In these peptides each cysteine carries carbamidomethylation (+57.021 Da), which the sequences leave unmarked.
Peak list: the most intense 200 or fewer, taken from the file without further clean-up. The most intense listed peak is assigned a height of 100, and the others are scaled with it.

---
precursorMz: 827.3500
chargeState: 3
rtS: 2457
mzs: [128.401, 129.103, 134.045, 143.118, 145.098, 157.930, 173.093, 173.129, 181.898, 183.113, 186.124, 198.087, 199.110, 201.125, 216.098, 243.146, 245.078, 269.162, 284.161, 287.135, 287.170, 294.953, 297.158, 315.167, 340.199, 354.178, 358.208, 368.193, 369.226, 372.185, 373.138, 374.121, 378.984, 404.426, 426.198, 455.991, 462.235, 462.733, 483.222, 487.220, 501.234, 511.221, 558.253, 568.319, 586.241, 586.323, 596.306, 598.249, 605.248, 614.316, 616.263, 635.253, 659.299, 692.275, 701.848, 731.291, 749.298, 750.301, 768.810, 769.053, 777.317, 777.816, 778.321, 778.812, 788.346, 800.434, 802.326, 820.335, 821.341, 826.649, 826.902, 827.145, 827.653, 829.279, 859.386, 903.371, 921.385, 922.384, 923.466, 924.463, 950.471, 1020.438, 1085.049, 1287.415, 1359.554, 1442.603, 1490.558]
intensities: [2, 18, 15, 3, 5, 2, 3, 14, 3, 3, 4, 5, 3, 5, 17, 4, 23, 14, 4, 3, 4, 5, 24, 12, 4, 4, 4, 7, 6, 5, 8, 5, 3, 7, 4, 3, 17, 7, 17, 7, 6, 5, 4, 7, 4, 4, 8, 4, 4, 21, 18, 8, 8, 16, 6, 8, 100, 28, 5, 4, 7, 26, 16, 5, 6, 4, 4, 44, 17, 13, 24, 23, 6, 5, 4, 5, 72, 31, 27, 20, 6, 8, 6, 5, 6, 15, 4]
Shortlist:
1) GGTVADLDEQDEETVTAGGKEDED (90%)
Modified residues: none; Theoretical neutral mass: 2479.0358 Da; Precursor error: -3.1 ppm; Explained intensity: 58%; Backbone bonds with an ion: 11 of 23; Protein: SWI/SNF complex subunit SMARCC1 (SMARCC1, Q92922)
Marked peaks:
- y1, 134.05
- y5, 635.25
- y6, 692.28
- y7, 749.30
- y8, 820.34
- y9, 921.39
- b3, 216.10
- b4, 315.17
- b6, 501.23
- b7, 614.32
- b13, 1359.55
- y2-H2O, 245.08
- y7-H2O, 731.29
- y8-H2O, 802.33
- y9-H2O, 903.37
- b3-H2O, 198.09
- b4-H2O, 297.16
- b5-H2O, 368.19
- b6-H2O, 483.22
- b7-H2O, 596.31
- b14-H2O, 1442.60
- a4, 287.17
- a7, 586.32
- int TA-CO, 145.10
- int TA, 173.09
- int TV-CO, 173.13
- int TV-H2O, 183.11
- int GK, 186.12
- int TV, 201.13
- int GGK, 243.15
- int TAGG, 287.14
- int DEQ, 373.14
- int DEE, 374.12
- y7 13C, 750.30
- y8 13C, 821.34
- y9 13C, 922.38

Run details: The sample was taken from Homo sapiens. Fragmentation type: HCD.